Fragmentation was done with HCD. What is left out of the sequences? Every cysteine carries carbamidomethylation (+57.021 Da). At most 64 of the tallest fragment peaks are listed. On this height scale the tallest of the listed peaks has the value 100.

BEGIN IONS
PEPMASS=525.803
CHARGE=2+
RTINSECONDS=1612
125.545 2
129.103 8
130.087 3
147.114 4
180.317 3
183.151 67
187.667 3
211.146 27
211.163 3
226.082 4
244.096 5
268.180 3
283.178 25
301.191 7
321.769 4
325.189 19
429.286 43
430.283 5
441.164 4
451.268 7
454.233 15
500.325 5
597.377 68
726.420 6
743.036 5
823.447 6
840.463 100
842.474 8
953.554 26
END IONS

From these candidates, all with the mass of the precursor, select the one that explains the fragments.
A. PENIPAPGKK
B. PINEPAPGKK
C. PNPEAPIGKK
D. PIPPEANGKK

(B)

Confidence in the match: very high
Ions assigned:
y1	147.114
y4	429.286
y5	500.325
y6	597.377
y7	726.420
y8	840.463
y9	953.554
b2	211.146
b3	325.189
b4	454.233
y1-H2O	129.103
y1-NH3	130.087
a2	183.151
int NE-H2O	226.082
int NE	244.096
int PGK	283.178
int PAPGK	451.268